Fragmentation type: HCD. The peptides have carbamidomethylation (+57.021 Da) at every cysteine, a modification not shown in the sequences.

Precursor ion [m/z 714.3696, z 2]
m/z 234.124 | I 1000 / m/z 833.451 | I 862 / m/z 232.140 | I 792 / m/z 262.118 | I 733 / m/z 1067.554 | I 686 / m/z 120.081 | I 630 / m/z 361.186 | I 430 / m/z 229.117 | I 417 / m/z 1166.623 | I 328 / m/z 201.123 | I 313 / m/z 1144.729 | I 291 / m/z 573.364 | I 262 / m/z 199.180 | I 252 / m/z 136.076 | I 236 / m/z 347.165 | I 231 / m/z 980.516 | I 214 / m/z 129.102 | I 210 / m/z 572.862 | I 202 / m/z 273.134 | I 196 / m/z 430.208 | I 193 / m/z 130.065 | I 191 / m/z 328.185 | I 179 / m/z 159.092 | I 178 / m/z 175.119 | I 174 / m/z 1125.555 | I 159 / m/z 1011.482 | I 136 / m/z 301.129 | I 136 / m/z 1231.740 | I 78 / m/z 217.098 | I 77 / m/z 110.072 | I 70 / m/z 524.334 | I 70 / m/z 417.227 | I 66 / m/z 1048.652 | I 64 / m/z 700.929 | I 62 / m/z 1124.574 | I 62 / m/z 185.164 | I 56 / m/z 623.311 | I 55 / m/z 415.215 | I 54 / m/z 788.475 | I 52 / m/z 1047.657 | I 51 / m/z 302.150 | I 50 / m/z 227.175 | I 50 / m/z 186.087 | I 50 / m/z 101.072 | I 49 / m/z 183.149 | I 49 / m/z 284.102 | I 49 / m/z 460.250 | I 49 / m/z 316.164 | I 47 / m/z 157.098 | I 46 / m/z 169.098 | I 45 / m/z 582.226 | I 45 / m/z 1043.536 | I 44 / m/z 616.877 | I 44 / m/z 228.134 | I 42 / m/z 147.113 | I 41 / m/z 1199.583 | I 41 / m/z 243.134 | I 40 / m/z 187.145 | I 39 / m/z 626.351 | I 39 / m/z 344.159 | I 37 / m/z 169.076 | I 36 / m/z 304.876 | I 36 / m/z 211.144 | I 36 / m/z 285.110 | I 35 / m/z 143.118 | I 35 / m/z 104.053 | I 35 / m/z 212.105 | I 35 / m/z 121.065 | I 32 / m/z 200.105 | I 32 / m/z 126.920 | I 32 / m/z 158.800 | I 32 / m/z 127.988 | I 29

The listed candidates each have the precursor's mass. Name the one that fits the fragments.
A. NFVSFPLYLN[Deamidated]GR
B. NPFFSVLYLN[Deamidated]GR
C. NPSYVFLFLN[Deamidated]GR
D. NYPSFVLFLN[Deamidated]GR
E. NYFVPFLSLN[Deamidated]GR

Choice A, NFVSFPLYLN[Deamidated]GR. Compare the matched b and y ions: 12 for A, 6 for B, 5 for C, 4 for D and 4 for E.

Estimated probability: 99%
Peaks accounted for:
y1: 175.119
y2: 232.140
y3: 347.165
y4: 460.250
y5: 623.311
y7: 833.451
y7++: 417.227
y8: 980.516
y9: 1067.554
y10: 1166.623
b2: 262.118
b3: 361.186
b3-NH3: 344.159
b4-H2O: 430.208
a2: 234.124
int PL-CO: 183.149
int LN[Deamidated]-CO: 201.123
int PL: 211.144
int LN[Deamidated]: 229.117
immonium F: 120.081
immonium Y: 136.076